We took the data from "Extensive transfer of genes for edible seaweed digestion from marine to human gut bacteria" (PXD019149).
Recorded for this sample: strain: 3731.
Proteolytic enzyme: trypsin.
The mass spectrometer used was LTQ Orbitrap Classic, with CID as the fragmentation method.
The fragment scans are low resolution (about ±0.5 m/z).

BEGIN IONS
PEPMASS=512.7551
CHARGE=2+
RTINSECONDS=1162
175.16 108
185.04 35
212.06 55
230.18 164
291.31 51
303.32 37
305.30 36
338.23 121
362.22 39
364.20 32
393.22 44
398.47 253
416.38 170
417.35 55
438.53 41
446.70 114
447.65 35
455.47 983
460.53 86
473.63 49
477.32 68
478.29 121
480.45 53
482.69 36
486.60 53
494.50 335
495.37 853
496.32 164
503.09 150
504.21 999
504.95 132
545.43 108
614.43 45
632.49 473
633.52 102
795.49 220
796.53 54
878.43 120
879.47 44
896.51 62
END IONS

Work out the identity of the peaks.
303.32 (y2 +RK); 416.38 (y3 +L); 545.43 (y4 +E); 632.49 (y5 +S); 795.49 (y6 +Y); 398.47 (y6²⁺); 455.47 (y7²⁺ +N); 230.18 (b2 +DN); 393.22 (b3 +Y); 878.43 (b7); 614.43 (y5-H2O); 212.06 (b2-H2O); 504.21 (p-H2O²⁺); 417.35 (y3 13C); 633.52 (y5 13C); 796.53 (y6 13C); 879.47 (b7 13C)

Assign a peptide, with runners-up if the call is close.
1. DNYSELRK, probability 0.99

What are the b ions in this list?
b2, b3 and b7.

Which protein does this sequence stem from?
thioredoxin-dependent peroxiredoxin (bcp, A0A0N7IAH4), residues 53 to 60.

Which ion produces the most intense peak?
It is p-H2O²⁺ at m/z 504.21: the whole peptide after loss of water.